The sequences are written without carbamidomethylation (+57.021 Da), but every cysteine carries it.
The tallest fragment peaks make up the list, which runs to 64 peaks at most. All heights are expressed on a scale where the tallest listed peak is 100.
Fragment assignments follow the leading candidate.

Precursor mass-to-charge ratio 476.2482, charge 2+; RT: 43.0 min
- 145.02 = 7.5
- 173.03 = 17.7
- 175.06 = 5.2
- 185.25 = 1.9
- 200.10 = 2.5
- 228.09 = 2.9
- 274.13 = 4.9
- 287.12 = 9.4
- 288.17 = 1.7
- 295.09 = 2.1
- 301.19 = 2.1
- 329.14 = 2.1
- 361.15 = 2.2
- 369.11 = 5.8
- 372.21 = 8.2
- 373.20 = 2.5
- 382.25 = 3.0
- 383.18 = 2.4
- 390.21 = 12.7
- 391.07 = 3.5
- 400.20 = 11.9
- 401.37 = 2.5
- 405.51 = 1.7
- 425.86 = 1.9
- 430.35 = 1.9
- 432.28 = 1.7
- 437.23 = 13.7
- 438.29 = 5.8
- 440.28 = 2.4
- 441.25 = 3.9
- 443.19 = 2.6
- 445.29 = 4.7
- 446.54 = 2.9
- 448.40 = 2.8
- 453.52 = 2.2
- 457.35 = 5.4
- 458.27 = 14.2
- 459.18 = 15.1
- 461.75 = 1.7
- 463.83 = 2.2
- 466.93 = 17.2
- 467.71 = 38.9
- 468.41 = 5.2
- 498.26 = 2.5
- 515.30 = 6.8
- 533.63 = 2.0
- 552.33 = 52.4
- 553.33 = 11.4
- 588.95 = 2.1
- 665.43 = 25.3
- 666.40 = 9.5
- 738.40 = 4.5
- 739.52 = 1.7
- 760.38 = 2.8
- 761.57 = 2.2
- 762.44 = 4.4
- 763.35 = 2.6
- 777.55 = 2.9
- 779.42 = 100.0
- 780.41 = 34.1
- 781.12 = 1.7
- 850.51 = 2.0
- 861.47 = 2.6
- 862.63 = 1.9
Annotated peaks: {"y1 +R": 175.06, "y2 +V": 274.13, "y3 +Y": 437.23, "y4 +D": 552.33, "y5 +L": 665.43, "y6 +N": 779.42, "y6++": 390.21, "b2 +TA": 173.03, "b3 +N": 287.12, "b4 +L": 400.20, "b5 +D": 515.30, "y6-NH3": 762.44, "b4-H2O": 382.25, "b5-NH3": 498.26, "b7-NH3": 760.38, "a2": 145.02, "a4": 372.21, "precursor-H2O++": 467.71, "b4 iso1": 401.37, "y4 iso1": 553.33, "y5 iso1": 666.40, "y6-NH3 iso1": 763.35, "y6 iso1": 780.41}
Potential peptides: {"TANLDYVR": "99%"}
Formula: C41H66N12O14
Theoretical neutral mass: 950.4821 Da
Precursor error: -0.3 ppm
Bond coverage: 6 of 7
From protein: UDP-N-acetyl-D-mannosaminuronic acid dehydrogenase (HNR31_001327, A0A7V9Z5R6)
Location: 91-98
Taxon: Thermaerobacillus caldiproteolyticus
Observed mass: 950.482 Da

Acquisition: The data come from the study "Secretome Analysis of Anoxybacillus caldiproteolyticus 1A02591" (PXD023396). Taxon: Thermaerobacillus caldiproteolyticus. Enzyme used for proteolysis: trypsin. Instrument = LTQ Orbitrap Elite; fragmentation = CID. Fragment m/z values are accurate only to about 0.5.